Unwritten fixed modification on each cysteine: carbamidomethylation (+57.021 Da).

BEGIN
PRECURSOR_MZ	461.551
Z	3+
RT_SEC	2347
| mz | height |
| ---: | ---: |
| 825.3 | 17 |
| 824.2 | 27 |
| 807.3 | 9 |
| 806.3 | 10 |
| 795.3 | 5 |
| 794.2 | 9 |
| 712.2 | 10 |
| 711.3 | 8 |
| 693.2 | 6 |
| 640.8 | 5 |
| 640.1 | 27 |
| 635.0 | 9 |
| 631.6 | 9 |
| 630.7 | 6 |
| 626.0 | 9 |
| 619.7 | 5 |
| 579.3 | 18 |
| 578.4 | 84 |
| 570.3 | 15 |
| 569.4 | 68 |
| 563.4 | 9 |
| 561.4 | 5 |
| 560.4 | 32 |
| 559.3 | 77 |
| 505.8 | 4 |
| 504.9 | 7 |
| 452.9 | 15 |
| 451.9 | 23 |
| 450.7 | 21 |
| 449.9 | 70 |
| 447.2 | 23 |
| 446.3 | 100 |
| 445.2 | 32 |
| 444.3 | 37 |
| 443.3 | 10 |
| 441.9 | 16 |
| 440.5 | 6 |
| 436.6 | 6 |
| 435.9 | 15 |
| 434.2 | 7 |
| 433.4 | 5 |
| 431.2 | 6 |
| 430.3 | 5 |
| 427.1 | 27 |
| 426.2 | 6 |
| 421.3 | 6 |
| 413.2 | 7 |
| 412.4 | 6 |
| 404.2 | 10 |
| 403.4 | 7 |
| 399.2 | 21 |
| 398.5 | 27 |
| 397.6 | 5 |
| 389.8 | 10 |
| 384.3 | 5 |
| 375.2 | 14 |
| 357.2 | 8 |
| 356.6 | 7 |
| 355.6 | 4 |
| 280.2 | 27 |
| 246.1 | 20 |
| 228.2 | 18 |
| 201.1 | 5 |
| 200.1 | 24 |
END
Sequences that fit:
- NLDLDSIIAEVK with an iron(III) ion in place of three protons (+52.911 Da); the site is not settled | 90%
Precursor neutral mass: 1381.631 Da
Assigned peaks:
200.1	a2
228.2	b2
246.1	y2
280.2	y5++
357.2	y3-H2O
375.2	y3
446.3	y4
447.2	y4 13C
504.9	b9++
559.3	y5
560.4	y5 13C
569.4	b10++
578.4	y10++
626.0	y11-H2O++
635.0	y11++
693.2	b6-H2O
711.3	b6
806.3	b7-H2O
824.2	b7
825.3	b7 13C

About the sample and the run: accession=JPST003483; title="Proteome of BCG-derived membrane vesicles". The sample originates from Mycobacterium tuberculosis variant bovis BCG. Sample details: strain: BCG; material: membrane vesicles; extract: SDS-PAGE in-gel tryptic digest. Proteins were cut into peptides with trypsin. MS used: LTQ Orbitrap Velos Pro. MS2 resolution: low (0.5 m/z tolerance).